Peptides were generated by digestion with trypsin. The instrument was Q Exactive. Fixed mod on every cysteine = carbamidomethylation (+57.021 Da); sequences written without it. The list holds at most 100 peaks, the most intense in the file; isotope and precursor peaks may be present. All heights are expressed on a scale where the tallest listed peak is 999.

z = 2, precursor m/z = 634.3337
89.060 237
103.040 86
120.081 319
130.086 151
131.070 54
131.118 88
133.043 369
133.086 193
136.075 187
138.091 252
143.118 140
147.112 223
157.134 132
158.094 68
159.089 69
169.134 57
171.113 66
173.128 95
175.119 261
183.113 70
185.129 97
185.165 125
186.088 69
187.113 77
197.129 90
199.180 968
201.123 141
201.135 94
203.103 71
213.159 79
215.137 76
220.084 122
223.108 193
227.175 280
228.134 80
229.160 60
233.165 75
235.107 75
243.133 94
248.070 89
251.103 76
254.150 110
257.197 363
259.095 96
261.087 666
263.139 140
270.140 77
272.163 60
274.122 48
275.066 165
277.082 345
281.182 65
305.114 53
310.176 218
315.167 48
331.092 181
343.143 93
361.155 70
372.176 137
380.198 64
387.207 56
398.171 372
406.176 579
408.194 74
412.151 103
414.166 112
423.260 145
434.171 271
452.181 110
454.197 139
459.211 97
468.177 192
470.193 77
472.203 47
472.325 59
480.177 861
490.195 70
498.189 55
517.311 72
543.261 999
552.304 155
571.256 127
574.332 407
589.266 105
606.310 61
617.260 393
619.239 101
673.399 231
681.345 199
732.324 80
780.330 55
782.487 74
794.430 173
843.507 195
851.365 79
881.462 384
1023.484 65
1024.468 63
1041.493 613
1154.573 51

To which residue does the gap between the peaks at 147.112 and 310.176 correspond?
The spacing of 163.064 matches tyrosine (Y), whose residue mass is 163.063.

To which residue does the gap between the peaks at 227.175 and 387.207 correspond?
The gap amounts to 160.032; the matching residue is cysteine (C) with carbamidomethylation at residue mass 160.031.

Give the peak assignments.
- y1, 147.112
- y2, 310.176
- y3, 423.260
- y4, 552.304
- y5, 681.345
- y6, 794.430
- y7, 881.462
- y8, 1041.493
- y9, 1154.573
- b2, 227.175
- b3, 387.207
- y1-NH3, 130.086
- y8-H2O, 1023.484
- y8-NH3, 1024.468
- a2, 199.180
- int LCS-H2O, 343.143
- int LCS, 361.155
- int LEE, 372.176
- int SLEE, 459.211
- int CSLE, 490.195
- immonium C(cam), 133.043
- immonium Y, 136.075

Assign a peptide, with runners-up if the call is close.
LLCSLEEIYK (very likely, 95%)

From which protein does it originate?
J domain-containing protein (LOC112292523, A9SIP0, Physcomitrium patens), residues 182 to 191 (other genes whose proteins hold it: 5).

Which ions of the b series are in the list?
b2 and b3.